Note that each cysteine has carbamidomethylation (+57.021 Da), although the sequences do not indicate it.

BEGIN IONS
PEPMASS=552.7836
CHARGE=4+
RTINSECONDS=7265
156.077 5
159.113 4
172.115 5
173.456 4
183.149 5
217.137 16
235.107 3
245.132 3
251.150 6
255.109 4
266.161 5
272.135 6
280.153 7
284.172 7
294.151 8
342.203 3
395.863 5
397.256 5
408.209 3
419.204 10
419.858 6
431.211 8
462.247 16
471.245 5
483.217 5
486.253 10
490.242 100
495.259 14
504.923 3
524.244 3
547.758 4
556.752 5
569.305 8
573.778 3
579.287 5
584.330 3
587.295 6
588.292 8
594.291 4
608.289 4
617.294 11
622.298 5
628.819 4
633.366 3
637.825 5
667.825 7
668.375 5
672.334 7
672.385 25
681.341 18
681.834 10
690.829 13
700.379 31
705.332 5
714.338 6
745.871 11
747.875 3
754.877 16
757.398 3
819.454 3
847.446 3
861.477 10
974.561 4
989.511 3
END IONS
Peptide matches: {"DRFAPIFSVADLGIVGDLHK with a calcium ion in place of two protons (+37.947 Da); the site is not settled": 0.90}
Taxon: Fusobacterium nucleatum
Observed mass: 2207.105 Da
Peak assignments:
  235.107 internal FS
  251.150 internal LH
  255.109 b2-NH3
  266.161 y2-H2O
  272.135 b2
  284.172 y2
  294.151 b5++
  397.256 y3
  419.204 b3
  462.247 a4
  490.242 b4
  495.259 y4-NH3
  569.305 y5
  579.287 y11-H2O++
  587.295 b5
  588.292 y11++
  628.819 y12-H2O++
  637.825 y12++
  668.375 y6
  672.334 y13-H2O++
  672.385 a6
  681.341 y13++
  700.379 b6
  705.332 b13-H2O++
  714.338 b13++
  745.871 y14-H2O++
  754.877 y14++
  819.454 a7
  847.446 b7

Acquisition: Origin (species): Fusobacterium nucleatum subsp. nucleatum ATCC 23726. Sample details: strain: ATCC 23726; material: cells; genome: NZ_CP028109.1. Peptides were generated by digestion with trypsin. Run on Orbitrap Fusion, fragmented with HCD.